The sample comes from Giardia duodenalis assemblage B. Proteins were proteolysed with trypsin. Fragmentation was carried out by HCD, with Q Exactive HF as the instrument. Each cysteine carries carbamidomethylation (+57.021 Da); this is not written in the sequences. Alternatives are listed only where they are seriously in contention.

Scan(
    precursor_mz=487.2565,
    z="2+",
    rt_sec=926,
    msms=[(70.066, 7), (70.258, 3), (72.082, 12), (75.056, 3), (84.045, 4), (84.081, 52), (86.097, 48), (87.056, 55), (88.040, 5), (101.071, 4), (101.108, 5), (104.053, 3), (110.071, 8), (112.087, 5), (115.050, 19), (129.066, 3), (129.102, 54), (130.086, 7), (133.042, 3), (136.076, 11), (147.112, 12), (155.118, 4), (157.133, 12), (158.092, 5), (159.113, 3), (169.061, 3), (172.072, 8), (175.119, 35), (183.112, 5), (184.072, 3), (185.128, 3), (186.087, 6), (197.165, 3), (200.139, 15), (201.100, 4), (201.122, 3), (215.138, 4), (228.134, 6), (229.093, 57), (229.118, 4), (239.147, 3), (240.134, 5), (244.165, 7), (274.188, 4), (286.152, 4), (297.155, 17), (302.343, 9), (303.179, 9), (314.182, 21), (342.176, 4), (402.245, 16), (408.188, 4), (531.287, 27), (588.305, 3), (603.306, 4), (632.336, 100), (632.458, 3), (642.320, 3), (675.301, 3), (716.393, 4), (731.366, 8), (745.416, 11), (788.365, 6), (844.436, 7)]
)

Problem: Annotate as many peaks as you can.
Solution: {"y1 +R": 175.119, "y2 +Q": 303.179, "y3 +V": 402.245, "y4 +E": 531.287, "y5 +T": 632.336, "y6 +I": 745.416, "b2 +GG": 115.050, "b3 +N": 229.093, "b4 +I": 342.176, "y1-NH3": 158.092, "y2-NH3": 286.152, "a2": 87.056, "a3": 201.100, "a4": 314.182, "internal GN": 172.072, "internal NI-CO": 200.139, "internal EV-CO": 201.122, "internal IT": 215.138, "internal NI": 228.134, "internal EV": 229.118, "imm. V": 72.082, "imm. E-H2O": 84.045, "imm. L/I": 86.097, "imm. Q": 101.071, "imm. R-NH3": 112.087}

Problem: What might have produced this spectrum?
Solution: GGNITEVQR (confidence 99%)